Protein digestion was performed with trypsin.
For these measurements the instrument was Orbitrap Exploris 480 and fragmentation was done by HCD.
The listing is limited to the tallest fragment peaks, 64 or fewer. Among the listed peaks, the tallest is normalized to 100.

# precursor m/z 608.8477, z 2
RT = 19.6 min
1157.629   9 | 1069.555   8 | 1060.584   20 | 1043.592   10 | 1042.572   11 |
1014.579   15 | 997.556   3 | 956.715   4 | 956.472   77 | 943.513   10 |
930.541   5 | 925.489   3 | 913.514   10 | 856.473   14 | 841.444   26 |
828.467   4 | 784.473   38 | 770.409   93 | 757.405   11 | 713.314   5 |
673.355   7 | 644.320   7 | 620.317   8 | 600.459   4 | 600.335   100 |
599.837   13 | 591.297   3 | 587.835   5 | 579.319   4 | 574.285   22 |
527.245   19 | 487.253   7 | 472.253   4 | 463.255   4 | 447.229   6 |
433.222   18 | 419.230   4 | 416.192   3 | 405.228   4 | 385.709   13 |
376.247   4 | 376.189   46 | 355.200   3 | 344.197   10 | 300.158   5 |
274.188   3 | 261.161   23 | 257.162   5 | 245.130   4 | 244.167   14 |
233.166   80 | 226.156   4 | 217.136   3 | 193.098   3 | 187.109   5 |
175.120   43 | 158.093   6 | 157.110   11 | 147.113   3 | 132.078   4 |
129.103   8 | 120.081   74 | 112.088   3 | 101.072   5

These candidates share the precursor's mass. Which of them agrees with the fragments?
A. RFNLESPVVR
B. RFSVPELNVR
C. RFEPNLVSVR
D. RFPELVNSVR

The answer is RFEPNLVSVR, option C.

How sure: 99%
Fragment ions: 112.09 imm R-NH3 | 120.08 imm F | 157.11 y1-H2O | 158.09 y1-NH3 | 175.12 y1 | 187.11 int VS | 257.16 y2-NH3 | 274.19 y2 | 344.20 y3-NH3 | 405.23 a3 | 416.19 b3-NH3 | 433.22 b3 | 463.26 b8-H2O++ | 472.25 b8++ | 599.84 prec-H2O++ | 600.34 prec-NH3++ | 644.32 b5 | 757.41 b6 | 784.47 y7 | 856.47 b7 | 913.51 y8 | 925.49 b8-H2O | 943.51 b8 | 1014.58 a9 | 1042.57 b9 | 1060.58 y9
Likely also present: FLDAPVSGGEPK (2+), giving 147.11 y1 | 244.17 y2 | 261.16 b2 | 376.19 b3 | 447.23 b4 | 487.25 y5 | 574.29 y6 | 673.36 y7 | 770.41 y8 | 841.44 y9 | 956.47 y10 | 1069.56 y11